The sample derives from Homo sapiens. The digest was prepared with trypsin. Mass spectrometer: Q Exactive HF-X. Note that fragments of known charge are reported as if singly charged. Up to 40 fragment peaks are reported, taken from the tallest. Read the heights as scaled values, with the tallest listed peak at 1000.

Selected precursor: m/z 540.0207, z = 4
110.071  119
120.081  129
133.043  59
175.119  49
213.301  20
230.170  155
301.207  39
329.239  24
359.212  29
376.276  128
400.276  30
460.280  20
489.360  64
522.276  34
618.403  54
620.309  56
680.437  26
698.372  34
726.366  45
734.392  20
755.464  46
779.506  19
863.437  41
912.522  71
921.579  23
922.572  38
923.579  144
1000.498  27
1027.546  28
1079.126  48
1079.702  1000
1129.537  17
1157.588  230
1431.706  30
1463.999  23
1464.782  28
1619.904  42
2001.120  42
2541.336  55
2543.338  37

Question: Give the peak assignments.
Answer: y1 175.119 | y5 912.522 | y6 1027.546 | y9 1431.706 | b1 359.212 | b2 522.276 | b4 726.366 | a4 698.372 | immonium H 110.071 | immonium F 120.081 | immonium C(cam) 133.043 | intact tag 230.170

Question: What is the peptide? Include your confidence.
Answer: [+229.1629]-EYGFC[+57.0215]IMDNHK[+229.1629]ER 99%

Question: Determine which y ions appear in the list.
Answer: y1, y5, y6 and y9.